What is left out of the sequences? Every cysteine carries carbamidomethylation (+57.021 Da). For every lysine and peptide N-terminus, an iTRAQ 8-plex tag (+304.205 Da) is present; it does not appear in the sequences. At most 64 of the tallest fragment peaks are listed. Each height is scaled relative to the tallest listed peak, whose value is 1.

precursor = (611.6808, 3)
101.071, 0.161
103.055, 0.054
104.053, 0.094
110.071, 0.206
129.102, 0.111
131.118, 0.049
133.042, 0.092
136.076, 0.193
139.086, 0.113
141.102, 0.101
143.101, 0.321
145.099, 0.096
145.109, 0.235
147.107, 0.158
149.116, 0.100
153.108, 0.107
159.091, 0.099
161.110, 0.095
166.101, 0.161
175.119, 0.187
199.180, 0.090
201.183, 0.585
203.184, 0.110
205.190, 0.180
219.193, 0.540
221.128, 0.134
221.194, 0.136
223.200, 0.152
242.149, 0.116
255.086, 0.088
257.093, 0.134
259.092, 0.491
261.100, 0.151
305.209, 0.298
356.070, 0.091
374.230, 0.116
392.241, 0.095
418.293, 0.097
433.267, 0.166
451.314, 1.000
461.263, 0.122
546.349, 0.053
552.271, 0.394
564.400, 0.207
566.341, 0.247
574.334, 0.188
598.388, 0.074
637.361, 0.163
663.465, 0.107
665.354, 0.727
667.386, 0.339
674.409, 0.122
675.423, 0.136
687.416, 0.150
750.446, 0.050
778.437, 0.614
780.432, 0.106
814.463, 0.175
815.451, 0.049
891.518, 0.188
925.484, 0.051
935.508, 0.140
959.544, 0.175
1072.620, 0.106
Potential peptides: {"SCLLLQFTDK": "confident"}
Chemical formula: C68[13C]14H137N19[15N]2O23S | Theoretical neutral mass: 1832.0327 Da | Error: -6.6 ppm | Observed mass: 1832.021 Da
Identified fragments: 451.31 (y1), 665.35 (b3), 778.44 (b4), 552.27 (b2), 667.39 (y3), 305.21 (cleaved tag), 566.34 (y2), 891.52 (b5), 637.36 (a3), 101.07 (immonium Q), 392.24 (b1), 133.04 (immonium C(cam)), 925.48 (y5-17), 750.45 (a4)

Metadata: Proteolysis: trypsin. MS used: Q Exactive.